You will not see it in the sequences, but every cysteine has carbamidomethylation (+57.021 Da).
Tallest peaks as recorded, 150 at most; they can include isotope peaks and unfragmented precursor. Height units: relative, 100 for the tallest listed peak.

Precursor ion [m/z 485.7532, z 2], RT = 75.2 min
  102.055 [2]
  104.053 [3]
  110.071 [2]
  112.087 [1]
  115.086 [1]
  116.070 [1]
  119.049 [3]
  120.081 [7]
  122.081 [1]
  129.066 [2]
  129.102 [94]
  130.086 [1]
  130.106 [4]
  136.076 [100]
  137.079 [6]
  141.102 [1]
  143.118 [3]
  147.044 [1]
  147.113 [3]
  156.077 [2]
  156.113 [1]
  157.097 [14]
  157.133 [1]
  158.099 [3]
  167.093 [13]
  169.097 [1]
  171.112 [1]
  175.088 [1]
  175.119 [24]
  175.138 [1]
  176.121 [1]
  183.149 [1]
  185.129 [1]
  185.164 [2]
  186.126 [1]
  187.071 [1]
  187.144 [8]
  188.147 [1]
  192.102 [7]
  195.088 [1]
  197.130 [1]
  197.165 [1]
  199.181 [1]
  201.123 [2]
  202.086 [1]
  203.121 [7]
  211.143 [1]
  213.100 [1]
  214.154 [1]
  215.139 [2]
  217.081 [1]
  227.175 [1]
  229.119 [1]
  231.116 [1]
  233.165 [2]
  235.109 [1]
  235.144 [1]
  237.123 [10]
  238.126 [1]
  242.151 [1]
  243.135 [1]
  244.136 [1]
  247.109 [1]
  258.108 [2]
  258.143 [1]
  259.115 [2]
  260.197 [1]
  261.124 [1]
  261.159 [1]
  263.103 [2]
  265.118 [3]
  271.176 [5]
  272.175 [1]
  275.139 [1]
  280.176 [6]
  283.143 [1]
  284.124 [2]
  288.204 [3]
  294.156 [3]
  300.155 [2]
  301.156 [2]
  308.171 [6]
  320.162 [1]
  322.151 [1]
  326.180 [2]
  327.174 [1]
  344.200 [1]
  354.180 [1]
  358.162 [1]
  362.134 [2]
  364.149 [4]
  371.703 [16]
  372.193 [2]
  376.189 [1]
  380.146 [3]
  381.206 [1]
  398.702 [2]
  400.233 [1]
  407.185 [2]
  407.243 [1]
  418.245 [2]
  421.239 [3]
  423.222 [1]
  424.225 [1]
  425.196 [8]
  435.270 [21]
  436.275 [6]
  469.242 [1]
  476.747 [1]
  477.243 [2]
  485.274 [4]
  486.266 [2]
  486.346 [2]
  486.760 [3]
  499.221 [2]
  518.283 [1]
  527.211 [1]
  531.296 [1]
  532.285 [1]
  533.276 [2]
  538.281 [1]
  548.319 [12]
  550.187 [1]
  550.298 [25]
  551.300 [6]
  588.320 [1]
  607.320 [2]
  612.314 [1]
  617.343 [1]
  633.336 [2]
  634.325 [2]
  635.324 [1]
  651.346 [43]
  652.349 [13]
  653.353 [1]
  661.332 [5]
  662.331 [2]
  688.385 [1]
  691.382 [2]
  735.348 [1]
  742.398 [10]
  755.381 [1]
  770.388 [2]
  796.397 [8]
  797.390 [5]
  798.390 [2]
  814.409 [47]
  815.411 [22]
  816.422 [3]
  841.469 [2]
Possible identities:
1) GVYTDFLR (99%)
Elemental formula: C45H67N11O13
Monoisotopic mass: 969.4920 Da
Share of listed intensity explained: 70%
Protein's organism: Cupriavidus metallidurans
Peak assignments: R-NH3 immonium (112.087); F immonium (120.081); a2 (129.102); a2 isotope (130.106); Y immonium (136.076); Y immonium isotope (137.079); b2 (157.097); b2 isotope (158.099); y1 (175.119); y1 isotope (176.121); int. TD (217.081); int. FL-CO (233.165); int. DF-CO (235.109); int. YT-CO (237.123); int. YT-CO isotope (238.126); int. YT-H2O (247.109); int. FL (261.159); int. DF (263.103); int. YT (265.118); y2-NH3 (271.176); y2 (288.204); b3 (320.162); y5++ (326.180); int. YTD-H2O (362.134); int. TDF (364.149); int. DFL (376.189); int. YTD (380.146); y6-H2O++ (398.702); y3-NH3 (418.245); y3 (435.270); y3 isotope (436.275); prec-H2O++ (476.747); prec-NH3++ (477.243); int. YTDF (527.211); y4-H2O (532.285); y4-NH3 (533.276); y4 (550.298); y4 isotope (551.300); y5-H2O (633.336); y5-NH3 (634.325); y5-NH3 isotope (635.324); y5 (651.346); y5 isotope (652.349); y5 2nd isotope (653.353); b7 (796.397); y6-NH3 (797.390); y6-NH3 isotope (798.390); y6 (814.409); y6 isotope (815.411); y6 2nd isotope (816.422)

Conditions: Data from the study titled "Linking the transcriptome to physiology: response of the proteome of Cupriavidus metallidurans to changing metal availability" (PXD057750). The material is from Cupriavidus metallidurans CH34. Sample conditions: medium: Tris-buffered mineral salt medium with sodium gluconate. Peptides were generated by digestion with trypsin. Fragmentation was carried out by HCD, with Orbitrap Exploris 480 as the instrument.